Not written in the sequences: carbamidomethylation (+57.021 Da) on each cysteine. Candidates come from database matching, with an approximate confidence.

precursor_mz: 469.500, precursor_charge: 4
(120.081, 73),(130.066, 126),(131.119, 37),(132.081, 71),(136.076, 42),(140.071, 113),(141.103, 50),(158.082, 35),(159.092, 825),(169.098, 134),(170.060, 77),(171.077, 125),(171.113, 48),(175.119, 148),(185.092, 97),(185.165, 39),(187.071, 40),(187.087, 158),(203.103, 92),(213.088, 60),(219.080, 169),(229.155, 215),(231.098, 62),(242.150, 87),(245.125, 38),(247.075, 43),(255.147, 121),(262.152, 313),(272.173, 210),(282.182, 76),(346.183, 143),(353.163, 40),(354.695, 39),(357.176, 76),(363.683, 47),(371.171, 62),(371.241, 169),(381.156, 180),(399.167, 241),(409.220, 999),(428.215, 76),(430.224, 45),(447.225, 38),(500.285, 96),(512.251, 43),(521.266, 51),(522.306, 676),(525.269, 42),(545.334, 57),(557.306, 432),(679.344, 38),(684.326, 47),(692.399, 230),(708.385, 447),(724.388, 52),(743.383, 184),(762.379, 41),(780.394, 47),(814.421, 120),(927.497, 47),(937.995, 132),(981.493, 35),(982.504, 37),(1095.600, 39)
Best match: LQDAPPGTPAIAWGEVPR (very high)
Formula: C85H131N23O25
Cleavages seen: 14 of 17
Observed mass: 1873.971 Da
Order taken from the database: L1-Q2, P6-G7, P9-A10
Peak identities: {"immonium W": 159.09, "y1": 175.12, "b2": 242.15, "y2-NH3": 255.15, "y2": 272.17, "internal PAI": 282.18, "b3": 357.18, "y6-NH3^2+": 363.68, "y3": 371.24, "b4": 428.22, "y4": 500.29, "b5": 525.27, "y5": 557.31, "b7": 679.34, "y14^2+": 724.39, "y6": 743.38, "b8-H2O": 762.38, "b8": 780.39, "y7": 814.42, "y8": 927.50, "p^2+": 938.00, "y10": 1095.60}

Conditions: Species: Homo sapiens. Digestion was done with trypsin. Peptide fragmentation: HCD.